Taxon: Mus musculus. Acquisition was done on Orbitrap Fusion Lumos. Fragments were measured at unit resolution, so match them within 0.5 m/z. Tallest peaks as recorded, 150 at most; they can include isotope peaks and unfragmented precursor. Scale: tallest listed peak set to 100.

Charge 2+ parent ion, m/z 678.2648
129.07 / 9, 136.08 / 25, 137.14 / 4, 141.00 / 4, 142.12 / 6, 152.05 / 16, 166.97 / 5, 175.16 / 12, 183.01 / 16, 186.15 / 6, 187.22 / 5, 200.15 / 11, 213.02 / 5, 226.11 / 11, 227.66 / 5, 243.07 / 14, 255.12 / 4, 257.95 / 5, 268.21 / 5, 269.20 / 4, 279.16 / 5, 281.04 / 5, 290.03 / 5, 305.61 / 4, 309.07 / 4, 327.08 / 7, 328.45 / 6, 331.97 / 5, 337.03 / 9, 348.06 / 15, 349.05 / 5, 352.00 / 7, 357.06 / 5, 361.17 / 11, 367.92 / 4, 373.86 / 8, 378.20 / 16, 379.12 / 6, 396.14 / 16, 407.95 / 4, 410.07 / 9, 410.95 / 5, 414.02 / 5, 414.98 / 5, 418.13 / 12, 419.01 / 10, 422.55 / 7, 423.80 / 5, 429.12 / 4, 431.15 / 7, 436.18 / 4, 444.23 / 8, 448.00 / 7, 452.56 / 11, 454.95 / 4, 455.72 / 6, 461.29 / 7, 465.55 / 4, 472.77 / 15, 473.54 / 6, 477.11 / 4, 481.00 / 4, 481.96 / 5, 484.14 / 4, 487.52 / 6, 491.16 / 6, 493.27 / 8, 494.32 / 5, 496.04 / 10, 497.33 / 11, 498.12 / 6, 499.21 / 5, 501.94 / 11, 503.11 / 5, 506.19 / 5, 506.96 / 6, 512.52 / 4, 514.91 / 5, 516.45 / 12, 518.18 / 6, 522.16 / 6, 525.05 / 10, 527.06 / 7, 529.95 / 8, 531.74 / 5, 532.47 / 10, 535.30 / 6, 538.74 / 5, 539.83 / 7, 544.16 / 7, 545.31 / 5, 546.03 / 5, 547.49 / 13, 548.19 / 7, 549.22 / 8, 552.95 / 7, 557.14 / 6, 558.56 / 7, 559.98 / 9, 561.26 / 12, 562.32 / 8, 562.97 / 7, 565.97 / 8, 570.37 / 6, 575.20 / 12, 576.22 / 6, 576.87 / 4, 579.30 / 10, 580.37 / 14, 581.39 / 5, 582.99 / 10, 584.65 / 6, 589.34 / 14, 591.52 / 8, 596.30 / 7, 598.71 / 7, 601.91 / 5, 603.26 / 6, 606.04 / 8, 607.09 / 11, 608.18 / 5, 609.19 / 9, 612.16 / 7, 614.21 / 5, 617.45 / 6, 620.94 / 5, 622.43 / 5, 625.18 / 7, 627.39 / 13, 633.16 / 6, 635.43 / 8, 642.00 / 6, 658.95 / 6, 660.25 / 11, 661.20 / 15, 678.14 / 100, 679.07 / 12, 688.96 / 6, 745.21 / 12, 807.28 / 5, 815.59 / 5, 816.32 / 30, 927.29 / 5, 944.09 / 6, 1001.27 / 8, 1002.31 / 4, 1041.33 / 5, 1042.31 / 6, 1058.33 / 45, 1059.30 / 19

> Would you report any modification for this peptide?
Yes. Modification entry: phosphorylation on S7.

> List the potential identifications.
AQGGQAS(+79.97)EEGADR - 0.99

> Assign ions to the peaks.
175.16 -> y_1 +R, 290.03 -> y_2 +D, 361.17 -> y_3 +A, 418.13 -> y_4 +G, 1042.31 -> y_9, 200.15 -> b_2 +AQ, 816.32 -> y_8-98, 472.77 -> y_9-98(2+), 1058.33 -> y_11-98, 183.01 -> b_2-17, 1059.30 -> y_11-98 iso1

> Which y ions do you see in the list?
y1, y2, y3, y4 and y9.

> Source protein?
Cell growth-regulating nucleolar protein (Lyar, Q08288), residues 247 to 259.